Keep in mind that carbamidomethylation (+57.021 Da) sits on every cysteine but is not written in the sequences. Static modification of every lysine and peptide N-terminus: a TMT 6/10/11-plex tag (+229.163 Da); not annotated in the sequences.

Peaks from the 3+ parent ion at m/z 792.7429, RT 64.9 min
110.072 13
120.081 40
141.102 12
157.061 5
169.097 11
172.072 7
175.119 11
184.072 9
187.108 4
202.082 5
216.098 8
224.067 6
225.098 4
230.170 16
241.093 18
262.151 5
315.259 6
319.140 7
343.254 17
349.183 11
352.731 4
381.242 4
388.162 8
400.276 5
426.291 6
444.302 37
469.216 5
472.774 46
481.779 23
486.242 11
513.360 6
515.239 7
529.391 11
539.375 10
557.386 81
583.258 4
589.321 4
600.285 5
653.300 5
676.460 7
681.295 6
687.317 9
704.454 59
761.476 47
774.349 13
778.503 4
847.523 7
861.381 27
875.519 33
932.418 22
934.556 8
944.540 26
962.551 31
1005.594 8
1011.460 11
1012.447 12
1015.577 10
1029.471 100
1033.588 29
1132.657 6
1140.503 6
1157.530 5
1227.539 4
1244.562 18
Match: LTIFGNSAVSQPASSSNHSSR
Match probability: 0.99
Modified residues: only the fixed ones | Formula: C97[13C]4H163N30[15N]O35 | Monoisotopic mass: 2375.2032 Da | Precursor mass error: +1.5 ppm | Bonds covered: 20 of 20 | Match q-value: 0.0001 | Order not shown by the fragments: none
What each peak is: 175.119: y1, 262.151: y2, 349.183: y3, 486.242: y4, 600.285: y5, 687.317: y6, 774.349: y7, 861.381: y8, 932.418: y9, 1029.471: y10, 515.239: y10(2+), 1157.530: y11, 1244.562: y12, 343.254: b1, 444.302: b2, 557.386: b3, 704.454: b4, 761.476: b5, 875.519: b6, 962.551: b7, 1033.588: b8, 1132.657: b9, 469.216: y4-NH3, 583.258: y5-NH3, 1011.460: y10-H2O, 1012.447: y10-NH3, 1140.503: y11-NH3, 1227.539: y12-NH3, 426.291: b2-H2O, 539.375: b3-H2O, 944.540: b7-H2O, 1015.577: b8-H2O, 315.259: a1, 529.391: a3, 676.460: a4, 847.523: a6, 934.556: a7, 1005.594: a8, 141.102: int PA-CO, 169.097: int PA, 172.072: int GN, 184.072: int NS-H2O, 187.108: int VS, 202.082: int NS, 216.098: int SQ, 225.098: int HS, 319.140: int FGN, 110.072: immonium H, 120.081: immonium F, 230.170: whole tag

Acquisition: The sample was prepared from Homo sapiens. Human cells were infected with SARS-CoV-2 and their proteome and translatome were profiled at 2, 6, 10 and 24 hours after infection. Samples were multiplexed with TMT labelling, with a bridge channel of control sample, and the pooled multiplex was fractionated by high-pH reversed-phase chromatography. The sample: run type: fraction series; material: cells; fraction: 8. Digestion was done with trypsin. MS instrument: Q Exactive HF | fragmentation: HCD.